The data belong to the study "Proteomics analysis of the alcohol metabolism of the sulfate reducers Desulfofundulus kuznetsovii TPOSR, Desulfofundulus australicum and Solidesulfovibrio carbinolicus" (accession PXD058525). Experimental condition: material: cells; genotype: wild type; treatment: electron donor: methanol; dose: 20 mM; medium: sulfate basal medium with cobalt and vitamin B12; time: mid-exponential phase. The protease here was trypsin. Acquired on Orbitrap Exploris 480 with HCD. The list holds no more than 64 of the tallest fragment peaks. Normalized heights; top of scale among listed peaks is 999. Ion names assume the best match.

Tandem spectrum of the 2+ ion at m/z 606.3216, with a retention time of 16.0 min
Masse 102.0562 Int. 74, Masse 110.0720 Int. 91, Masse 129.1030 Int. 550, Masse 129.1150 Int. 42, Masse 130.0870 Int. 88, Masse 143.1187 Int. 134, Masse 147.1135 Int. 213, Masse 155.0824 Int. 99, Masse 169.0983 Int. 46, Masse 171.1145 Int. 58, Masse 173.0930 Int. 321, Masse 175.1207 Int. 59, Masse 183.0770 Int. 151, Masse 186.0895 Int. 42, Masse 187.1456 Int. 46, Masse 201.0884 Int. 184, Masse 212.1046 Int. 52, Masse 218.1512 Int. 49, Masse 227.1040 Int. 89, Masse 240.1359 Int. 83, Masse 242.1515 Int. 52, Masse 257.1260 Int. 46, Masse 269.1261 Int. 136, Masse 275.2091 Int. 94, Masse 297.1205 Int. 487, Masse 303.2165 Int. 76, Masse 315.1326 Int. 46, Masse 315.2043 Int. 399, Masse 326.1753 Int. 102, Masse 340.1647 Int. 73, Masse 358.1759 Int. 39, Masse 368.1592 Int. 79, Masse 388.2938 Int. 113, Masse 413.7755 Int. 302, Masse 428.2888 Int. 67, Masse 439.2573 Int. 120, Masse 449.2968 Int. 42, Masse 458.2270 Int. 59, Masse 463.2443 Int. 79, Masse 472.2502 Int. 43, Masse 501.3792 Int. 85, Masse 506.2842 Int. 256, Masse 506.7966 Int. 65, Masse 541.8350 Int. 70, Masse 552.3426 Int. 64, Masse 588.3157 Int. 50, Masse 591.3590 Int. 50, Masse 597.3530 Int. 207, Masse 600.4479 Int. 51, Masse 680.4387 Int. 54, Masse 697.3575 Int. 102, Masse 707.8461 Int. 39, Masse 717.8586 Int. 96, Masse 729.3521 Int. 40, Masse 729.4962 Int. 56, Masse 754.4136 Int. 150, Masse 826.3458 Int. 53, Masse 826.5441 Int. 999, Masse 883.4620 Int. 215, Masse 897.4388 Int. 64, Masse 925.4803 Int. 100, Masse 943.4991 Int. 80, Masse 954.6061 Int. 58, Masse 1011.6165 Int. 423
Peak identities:
mz,ion
147.1135,y1
218.1512,y2
315.2043,y3
428.2888,y4
591.3590,y5
754.4136,y6
883.4620,y7
506.2842,y8^2
201.0884,b2
458.2270,b4
897.4388,b7
129.1030,y1-H2O
130.0870,y1-NH3
183.0770,b2-H2O
173.0930,a2
102.0562,imm(E)
Proposed peptide: AEKEYYLPAK, 99%
Modifications: none | Chemical formula: C57H86N12O17 | Calculated mass: 1210.6234 Da | Mass error: +4.3 ppm | Intensity explained: 35% | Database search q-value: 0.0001 | Residues whose order the peaks leave open: A1-E2
Looks chimeric with: EAGGAPEVILKK (2+, m/z 606.36): y2 275.2091, b4 315.1326, y3 388.2938, y4 501.3792, y5 600.4479, y7 826.5441, y9 954.6061